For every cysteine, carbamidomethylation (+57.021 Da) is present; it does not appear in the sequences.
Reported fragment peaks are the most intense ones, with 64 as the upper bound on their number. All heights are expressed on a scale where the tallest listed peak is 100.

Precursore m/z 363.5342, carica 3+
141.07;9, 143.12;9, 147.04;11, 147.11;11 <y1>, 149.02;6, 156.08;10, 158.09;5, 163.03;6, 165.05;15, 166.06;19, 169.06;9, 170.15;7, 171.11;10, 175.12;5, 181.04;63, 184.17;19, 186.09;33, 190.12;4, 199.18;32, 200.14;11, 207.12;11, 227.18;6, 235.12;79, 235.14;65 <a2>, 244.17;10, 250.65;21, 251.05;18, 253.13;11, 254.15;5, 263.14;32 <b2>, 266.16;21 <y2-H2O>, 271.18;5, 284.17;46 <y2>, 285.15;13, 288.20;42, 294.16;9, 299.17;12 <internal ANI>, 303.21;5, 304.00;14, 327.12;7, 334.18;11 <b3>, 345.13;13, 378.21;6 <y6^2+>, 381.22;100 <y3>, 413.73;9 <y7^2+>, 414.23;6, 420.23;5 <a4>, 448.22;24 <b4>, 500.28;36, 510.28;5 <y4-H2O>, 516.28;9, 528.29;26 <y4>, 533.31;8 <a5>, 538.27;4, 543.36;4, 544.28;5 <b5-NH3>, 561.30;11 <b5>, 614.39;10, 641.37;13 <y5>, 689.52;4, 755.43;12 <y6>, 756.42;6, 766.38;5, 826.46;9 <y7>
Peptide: YVANIFPHK
Confidence: 0.99
PTMs: none | Theoretical neutral mass: 1087.5815 Da | Error: -0.6 ppm | Backbone bonds with an ion: 7 of 8 | Protein match: inorganic diphosphatase (PPA2, A0A3Q1LXA8) | Position in protein: 136-144 | Organism: Bos taurus | Observed mass: 1087.581 Da | Order taken from the database: Y1-V2

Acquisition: In terms of species, the sample is from Bos taurus. Experimental condition: material: hypothalamic arcuate nucleus. Digestion enzyme: trypsin. Spectra were acquired by HCD fragmentation; the instrument was Q Exactive HF.